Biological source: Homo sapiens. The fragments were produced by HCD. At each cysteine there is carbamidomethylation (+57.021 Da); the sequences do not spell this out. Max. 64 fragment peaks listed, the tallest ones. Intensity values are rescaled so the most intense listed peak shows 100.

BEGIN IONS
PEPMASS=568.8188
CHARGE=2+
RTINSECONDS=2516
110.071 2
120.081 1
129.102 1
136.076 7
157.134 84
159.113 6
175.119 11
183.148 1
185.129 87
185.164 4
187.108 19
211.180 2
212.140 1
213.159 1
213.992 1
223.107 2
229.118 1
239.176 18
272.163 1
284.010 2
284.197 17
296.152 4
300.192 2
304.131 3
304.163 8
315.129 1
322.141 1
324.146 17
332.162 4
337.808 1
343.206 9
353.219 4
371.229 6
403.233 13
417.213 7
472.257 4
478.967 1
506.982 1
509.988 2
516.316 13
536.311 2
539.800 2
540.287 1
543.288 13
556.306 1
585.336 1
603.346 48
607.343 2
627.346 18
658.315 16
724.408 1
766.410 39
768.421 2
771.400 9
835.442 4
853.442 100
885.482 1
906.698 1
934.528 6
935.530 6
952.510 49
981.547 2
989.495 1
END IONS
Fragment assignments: 175.12 y1 +R | 304.16 y2 +E | 403.23 y3 +V | 516.32 y4 +L | 603.35 y5 +S | 766.41 y6 +Y | 853.44 y7 +S | 952.51 y8 +V | 185.13 b2 +AL | 284.20 b3 +V | 371.23 b4 +S | 585.34 y5-18 | 353.22 b4-18 | 157.13 a2 | 159.11 int(VS-28) | 185.16 int(LV-28) | 187.11 int(VS) | 213.16 int(LV) | 229.12 int(VE) | 300.19 int(LVS) | 136.08 immonium Y
Candidate sequences:
  ALVSYSLVER - near certain, 99%
Modifications: none; Calculated monoisotopic mass: 1135.6237 Da; Precursor mass error: -0.6 ppm; Matched intensity: 74%; Bonds covered: 8 of 9
Probably mixed in: KNEALAPPLLDAEPAR/3 at m/z 568.98, with 343.21 y3 | 543.29 y5 | 556.31 b5 | 627.35 b6 | 658.32 y6 | 771.40 y7